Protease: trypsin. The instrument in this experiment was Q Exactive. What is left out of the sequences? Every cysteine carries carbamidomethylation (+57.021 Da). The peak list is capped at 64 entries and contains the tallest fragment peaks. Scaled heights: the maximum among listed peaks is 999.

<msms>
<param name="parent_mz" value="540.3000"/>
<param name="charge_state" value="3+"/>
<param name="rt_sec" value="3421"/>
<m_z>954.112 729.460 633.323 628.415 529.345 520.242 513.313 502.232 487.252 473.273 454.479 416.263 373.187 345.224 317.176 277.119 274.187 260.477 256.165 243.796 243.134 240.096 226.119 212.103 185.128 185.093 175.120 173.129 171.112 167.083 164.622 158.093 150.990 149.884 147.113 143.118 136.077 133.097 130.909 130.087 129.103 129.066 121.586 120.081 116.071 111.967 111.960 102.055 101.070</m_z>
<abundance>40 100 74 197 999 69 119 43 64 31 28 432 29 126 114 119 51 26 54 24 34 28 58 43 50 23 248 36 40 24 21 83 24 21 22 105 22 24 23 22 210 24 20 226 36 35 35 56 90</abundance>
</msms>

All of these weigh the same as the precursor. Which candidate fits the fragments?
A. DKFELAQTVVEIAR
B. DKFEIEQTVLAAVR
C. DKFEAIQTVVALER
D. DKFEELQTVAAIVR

B
Matches (b and y ions) = 3 for A, 9 for B, 2 for C and 6 for D.

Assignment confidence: 99%
Assigned peaks:
imm Q	101.070
imm E	102.055
imm F	120.081
internal AV-CO	143.118
y1-NH3	158.093
internal AV	171.112
y1	175.120
internal LA	185.128
b2-H2O	226.119
internal EI	243.134
internal LAA	256.165
y2	274.187
internal FE	277.119
y3	345.224
b3-H2O	373.187
y4	416.263
b4-H2O	502.232
b4	520.242
y5	529.345
y6	628.415
b5	633.323
y7	729.460